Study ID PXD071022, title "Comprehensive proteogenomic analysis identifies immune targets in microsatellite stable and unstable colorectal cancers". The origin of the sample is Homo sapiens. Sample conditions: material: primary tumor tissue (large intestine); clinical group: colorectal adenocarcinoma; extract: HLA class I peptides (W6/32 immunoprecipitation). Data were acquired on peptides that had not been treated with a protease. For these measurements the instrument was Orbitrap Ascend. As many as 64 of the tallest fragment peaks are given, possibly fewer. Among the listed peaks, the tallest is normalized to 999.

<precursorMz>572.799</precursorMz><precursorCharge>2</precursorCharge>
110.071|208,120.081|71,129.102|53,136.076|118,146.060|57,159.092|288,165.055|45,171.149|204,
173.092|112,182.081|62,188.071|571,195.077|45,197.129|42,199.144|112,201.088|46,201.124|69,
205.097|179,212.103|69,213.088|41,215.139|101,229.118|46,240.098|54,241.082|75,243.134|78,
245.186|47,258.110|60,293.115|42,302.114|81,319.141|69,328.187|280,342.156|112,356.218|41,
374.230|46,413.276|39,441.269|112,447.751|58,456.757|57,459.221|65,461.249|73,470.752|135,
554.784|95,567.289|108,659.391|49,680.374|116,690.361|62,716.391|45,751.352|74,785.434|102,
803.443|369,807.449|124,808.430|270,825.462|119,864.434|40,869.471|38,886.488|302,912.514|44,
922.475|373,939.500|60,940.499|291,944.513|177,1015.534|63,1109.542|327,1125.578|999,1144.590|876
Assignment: EAAYRVLHW (firm)
Modified residues: none; Chemical formula: C54H77N15O13; Calculated mass: 1143.5825 Da; Matched intensity: 38%; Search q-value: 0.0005; Source protein: Protrudin (ZFYVE27, Q5T4F4); Organism: Homo sapiens; Measured neutral mass: 1143.583 Da
Ions assigned:
110.071|208 <imm. H>,120.081|71 <?>,129.102|53 <?>,136.076|118 <imm. Y>,146.060|57 <?>,159.092|288 <imm. W>,165.055|45 <?>,171.149|204 <?>,
173.092|112 <a2>,182.081|62 <?>,188.071|571 <?>,195.077|45 <?>,197.129|42 <?>,199.144|112 <?>,201.088|46 <b2>,201.124|69 <?>,
205.097|179 <y1>,212.103|69 <?>,213.088|41 <?>,215.139|101 <?>,229.118|46 <?>,240.098|54 <?>,241.082|75 <?>,243.134|78 <?>,
245.186|47 <?>,258.110|60 <?>,293.115|42 <?>,302.114|81 <?>,319.141|69 <?>,328.187|280 <?>,342.156|112 <y2>,356.218|41 <?>,
374.230|46 <?>,413.276|39 <?>,441.269|112 <?>,447.751|58 <?>,456.757|57 <?>,459.221|65 <?>,461.249|73 <?>,470.752|135 <b8^2>,
554.784|95 <?>,567.289|108 <?>,659.391|49 <?>,680.374|116 <?>,690.361|62 <b6>,716.391|45 <?>,751.352|74 <?>,785.434|102 <b7-H2O>,
803.443|369 <b7>,807.449|124 <?>,808.430|270 <?>,825.462|119 <?>,864.434|40 <?>,869.471|38 <?>,886.488|302 <?>,912.514|44 <?>,
922.475|373 <b8-H2O>,939.500|60 <?>,940.499|291 <b8>,944.513|177 <y7>,1015.534|63 <y8>,1109.542|327 <?>,1125.578|999 <?>,1144.590|876 <precursor>